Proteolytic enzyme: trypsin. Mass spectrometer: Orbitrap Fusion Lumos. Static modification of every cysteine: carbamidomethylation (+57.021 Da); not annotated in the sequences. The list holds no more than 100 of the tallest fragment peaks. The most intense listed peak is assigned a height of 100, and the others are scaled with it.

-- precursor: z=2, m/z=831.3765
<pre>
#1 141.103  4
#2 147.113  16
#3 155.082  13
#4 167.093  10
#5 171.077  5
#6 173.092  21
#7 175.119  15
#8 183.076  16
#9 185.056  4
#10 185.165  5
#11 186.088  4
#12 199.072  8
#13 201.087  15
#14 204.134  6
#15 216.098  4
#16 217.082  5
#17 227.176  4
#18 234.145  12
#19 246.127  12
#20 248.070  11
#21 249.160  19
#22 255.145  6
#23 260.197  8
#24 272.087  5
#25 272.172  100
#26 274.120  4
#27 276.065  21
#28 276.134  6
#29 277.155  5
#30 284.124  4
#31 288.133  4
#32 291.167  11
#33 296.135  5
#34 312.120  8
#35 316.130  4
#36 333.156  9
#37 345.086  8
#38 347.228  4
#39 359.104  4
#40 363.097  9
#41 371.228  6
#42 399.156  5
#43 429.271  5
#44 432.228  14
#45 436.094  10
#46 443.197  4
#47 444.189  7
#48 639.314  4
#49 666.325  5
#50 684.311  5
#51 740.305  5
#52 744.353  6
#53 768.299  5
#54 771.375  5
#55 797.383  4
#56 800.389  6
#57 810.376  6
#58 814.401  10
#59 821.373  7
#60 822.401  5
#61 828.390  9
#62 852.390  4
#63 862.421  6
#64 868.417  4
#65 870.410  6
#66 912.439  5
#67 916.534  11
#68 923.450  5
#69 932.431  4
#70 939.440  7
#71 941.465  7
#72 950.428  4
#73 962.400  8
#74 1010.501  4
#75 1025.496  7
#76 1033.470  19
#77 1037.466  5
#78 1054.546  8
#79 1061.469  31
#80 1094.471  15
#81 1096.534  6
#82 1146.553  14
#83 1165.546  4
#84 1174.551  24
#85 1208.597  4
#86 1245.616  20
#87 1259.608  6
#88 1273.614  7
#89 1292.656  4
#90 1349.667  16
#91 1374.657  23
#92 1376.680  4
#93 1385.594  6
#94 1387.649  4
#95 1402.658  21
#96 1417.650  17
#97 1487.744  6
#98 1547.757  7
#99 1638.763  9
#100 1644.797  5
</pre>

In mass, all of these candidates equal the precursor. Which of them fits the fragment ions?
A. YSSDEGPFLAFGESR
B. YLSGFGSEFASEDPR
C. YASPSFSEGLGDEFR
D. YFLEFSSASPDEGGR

B

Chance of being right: 99%
Ions assigned: 175.12: y(1), 249.16: a(2), 255.15: y(2)-NH3, 272.17: y(2), 277.16: b(2), 821.37: y(7), 950.43: y(8), 1037.47: y(9), 1094.47: y(10), 1385.59: y(13)